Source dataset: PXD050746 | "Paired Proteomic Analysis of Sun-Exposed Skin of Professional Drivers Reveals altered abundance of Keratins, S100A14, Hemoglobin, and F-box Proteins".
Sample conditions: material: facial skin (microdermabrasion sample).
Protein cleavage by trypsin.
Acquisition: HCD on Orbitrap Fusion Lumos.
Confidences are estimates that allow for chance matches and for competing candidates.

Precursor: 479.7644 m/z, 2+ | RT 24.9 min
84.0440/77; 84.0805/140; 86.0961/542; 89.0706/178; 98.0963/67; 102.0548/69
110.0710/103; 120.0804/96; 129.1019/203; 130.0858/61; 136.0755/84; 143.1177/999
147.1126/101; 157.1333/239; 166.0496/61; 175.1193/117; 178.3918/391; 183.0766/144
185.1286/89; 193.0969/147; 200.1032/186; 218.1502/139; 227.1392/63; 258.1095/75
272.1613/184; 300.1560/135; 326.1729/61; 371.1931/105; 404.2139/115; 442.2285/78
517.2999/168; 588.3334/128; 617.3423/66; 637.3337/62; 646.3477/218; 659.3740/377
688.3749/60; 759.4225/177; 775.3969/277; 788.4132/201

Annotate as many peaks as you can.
[(147.11, "y(1)"), (218.15, "y(2)"), (404.21, "y(4)"), (517.30, "y(5)"), (588.33, "y(6)"), (659.37, "y(7)"), (788.41, "y(8)"), (300.16, "b(2)"), (371.19, "b(3)"), (442.23, "b(4)"), (129.10, "y(1)-H2O"), (130.09, "y(1)-NH3"), (143.12, "a(1)"), (272.16, "a(2)"), (157.13, "int. AL-CO"), (185.13, "int. AL"), (258.11, "int. GEA"), (84.04, "immonium E-H2O"), (84.08, "immonium K-NH3"), (86.10, "immonium L/I"), (102.05, "immonium E")]

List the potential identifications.
[Carbamidomethyl]-LEAALGEAK (good)

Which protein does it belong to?
Prelamin-A/C (LMNA, P02545), residues 172 to 180.

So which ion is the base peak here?
m/z 143.1177 represents a(1), namely the first residue (L), charge 1+, minus CO.

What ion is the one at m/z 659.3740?
The peak at m/z 659.3740 belongs to y(7), i.e. the last 7 residues (AALGEAK), charge 1+.

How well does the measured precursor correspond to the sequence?
Error +1.2 ppm vs. calculated m/z 479.7638.